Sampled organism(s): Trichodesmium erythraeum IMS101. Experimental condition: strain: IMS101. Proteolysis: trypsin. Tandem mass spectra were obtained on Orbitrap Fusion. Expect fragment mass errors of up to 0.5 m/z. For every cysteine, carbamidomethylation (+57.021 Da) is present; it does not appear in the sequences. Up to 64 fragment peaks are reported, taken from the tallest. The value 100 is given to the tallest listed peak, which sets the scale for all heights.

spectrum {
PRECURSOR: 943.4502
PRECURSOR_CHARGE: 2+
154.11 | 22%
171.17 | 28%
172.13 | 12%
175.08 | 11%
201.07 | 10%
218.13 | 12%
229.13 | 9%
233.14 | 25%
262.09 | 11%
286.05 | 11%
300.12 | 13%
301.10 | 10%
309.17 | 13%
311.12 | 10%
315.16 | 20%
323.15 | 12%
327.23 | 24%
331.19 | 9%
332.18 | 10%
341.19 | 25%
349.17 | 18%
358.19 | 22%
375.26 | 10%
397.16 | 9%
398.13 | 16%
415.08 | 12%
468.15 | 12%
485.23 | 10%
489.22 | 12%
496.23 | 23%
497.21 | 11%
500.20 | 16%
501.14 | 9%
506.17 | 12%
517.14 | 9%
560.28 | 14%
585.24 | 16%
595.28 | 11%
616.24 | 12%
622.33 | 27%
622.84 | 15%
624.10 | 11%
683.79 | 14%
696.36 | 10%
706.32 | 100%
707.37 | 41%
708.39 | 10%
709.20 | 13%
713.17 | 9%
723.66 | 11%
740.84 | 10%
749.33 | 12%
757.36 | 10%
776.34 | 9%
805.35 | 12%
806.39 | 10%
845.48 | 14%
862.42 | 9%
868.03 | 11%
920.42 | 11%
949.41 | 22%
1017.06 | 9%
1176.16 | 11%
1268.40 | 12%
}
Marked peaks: b2-H2O (154.11), y2-NH3 (201.07), y2 (218.13), b3 (300.12), y3-H2O (331.19), y3-NH3 (332.18), y3 (349.17), b4-H2O (397.16), b4-NH3 (398.13), b4 (415.08), y4 (496.23), y6 (706.32), y6 M+1 (707.37), y7 (805.35), y8-NH3 (845.48), y8 (862.42), b8-NH3 (920.42), y9 (949.41)
ID: NGQDFNNFSGVPLFMAK
Reliability: very strong
Chemical formula: C85H124N22O25S
Share of listed intensity explained: 37%
Source protein: Tic22-like (Tery_1641, Q115A9)
Taxon: Trichodesmium erythraeum
Observed mass: 1884.886 Da
Stretches of unproven order: N1-Q3, F5-F8, P12-L13, A16-K17